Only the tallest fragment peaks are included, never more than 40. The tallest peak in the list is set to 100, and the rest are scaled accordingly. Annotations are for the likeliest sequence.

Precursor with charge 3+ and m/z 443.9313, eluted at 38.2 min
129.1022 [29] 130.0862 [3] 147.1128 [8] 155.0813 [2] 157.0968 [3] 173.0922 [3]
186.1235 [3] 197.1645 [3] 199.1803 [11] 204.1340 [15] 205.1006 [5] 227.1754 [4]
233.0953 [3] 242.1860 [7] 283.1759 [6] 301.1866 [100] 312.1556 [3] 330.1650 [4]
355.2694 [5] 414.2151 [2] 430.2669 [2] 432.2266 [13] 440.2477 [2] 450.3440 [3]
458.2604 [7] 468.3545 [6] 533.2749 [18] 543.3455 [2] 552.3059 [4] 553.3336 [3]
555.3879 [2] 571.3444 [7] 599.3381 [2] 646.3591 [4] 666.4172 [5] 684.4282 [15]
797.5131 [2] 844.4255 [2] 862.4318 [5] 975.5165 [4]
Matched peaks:
147.1128,y1
204.1340,y2
301.1866,y3
432.2266,y4
533.2749,y5
646.3591,y6
862.4318,y8
975.5165,y9
552.3059,y10²⁺
227.1754,b2
355.2694,b3
468.3545,b4
555.3879,b5
684.4282,b6
797.5131,b7
129.1022,y1-H2O
130.0862,y1-NH3
186.1235,y2-H2O
283.1759,y3-H2O
414.2151,y4-H2O
844.4255,y8-H2O
450.3440,b4-H2O
666.4172,b6-H2O
199.1803,a2
155.0813,internal-PG
205.1006,internal-TM-CO
233.0953,internal-TM
242.1860,internal-LK
312.1556,internal-ISE-H2O
330.1650,internal-ISE
458.2604,internal-KISE
Possible peptides: {"LLKISEITMPGK": 0.99}
PTMs: none
Chemical formula: C60H108N14O17S
Bond coverage: 10 of 11
Neutral mass: 1328.772 Da
Order taken from the database: none

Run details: Sample conditions: run type: standard. Fragmentation type: HCD. No biological sample was used; the peptides were synthesised.